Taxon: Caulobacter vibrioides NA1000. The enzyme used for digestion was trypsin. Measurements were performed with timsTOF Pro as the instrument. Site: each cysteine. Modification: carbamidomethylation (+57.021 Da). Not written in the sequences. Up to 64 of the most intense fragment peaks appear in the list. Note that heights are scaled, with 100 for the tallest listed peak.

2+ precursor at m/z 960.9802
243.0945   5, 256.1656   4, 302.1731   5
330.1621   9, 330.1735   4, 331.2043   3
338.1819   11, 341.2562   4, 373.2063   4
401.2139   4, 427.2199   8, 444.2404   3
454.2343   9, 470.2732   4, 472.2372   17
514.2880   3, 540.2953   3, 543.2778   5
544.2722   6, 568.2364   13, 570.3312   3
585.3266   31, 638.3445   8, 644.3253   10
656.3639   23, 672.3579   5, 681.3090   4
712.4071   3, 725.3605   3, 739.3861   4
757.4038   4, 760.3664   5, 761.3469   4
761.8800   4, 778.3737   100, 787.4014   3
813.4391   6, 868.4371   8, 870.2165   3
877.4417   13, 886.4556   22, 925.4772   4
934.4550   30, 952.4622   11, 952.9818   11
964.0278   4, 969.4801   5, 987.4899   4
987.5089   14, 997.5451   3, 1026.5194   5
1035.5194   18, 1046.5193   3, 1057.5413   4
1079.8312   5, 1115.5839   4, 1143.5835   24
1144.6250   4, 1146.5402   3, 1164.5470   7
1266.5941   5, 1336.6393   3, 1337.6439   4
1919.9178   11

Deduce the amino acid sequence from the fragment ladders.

At charge 2+, a precursor m/z of 960.9802 gives a neutral mass of 1919.946 Da.

y ladder, read from the C-terminal end, beginning with water plus a proton (19.018):
y2 338.1819: +319.1641 = a gap that may be R + Y (this step gives no order)
y4 568.2364: +230.0545 = maybe D + D
y5 681.3090: +113.0726 = L/I
y6 778.3737: +97.0647 = P
y7 877.4417: +99.0680 = V
y8 934.4550: +57.0133 = G
y9 1035.5194: +101.0644 = T
y10 1164.5470: +129.0276 = E
y12 1336.6393: +172.0923 = a gap that may be A + T (this step gives no order)
Step from the last y ion to MH+: 584.31 = residues left unassigned

b ladder as read from the N-terminus, with a proton (1.007) as the base:
b ion 330.1621: +329.1548 = residues left unassigned
b ion 472.2372: +142.0751 = maybe A + A
b ion 585.3266: +113.0894 = L/I
b ion 656.3639: +71.0373 = A
b ion 757.4038: +101.0399 = T
b ion 886.4556: +129.0518 = E
b ion 987.4899: +101.0343 = T
b ion 1143.5835: +156.0936 = a gap that may be R, or G + V (this step gives no order)

Together the steps give (329.1548 Da)(142.0751 Da)LATETGVPL(230.0545 Da)(319.1641 Da), with each open stretch written as its mass. Mass does not tell L from I, so L stands for either.

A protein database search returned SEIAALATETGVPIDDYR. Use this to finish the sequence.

SEI weighs 329.159, for the gap of 329.1548.
AA weighs 142.074, for the gap of 142.0751.
DD weighs 230.054, for the gap of 230.0545.
YR weighs 319.164, for the gap of 319.1641.
The peptide's calculated mass is 1919.948 Da.

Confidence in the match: very high
Peak identities:
338.1819: y2+
568.2364: y4+
681.3090: y5+
778.3737: y6+
877.4417: y7+
934.4550: y8+
1035.5194: y9+
1164.5470: y10+
1336.6393: y12+
725.3605: y13++
330.1621: b3+
472.2372: b5+
585.3266: b6+
656.3639: b7+
757.4038: b8+
886.4556: b9+
987.4899: b10+
1143.5835: b12+
760.3664: y6-H2O+
761.3469: y6-NH3+
1146.5402: y10-H2O+
787.4014: y15-H2O++
454.2343: b5-H2O+
638.3445: b7-H2O+
739.3861: b8-H2O+
868.4371: b9-H2O+
969.4801: b10-H2O+
1026.5194: b11-H2O+
302.1731: a3+
444.2404: a5+
1115.5839: a12+
952.4622: prec-NH3++
256.1656: internal-IAA
1337.6439: y12+ isotope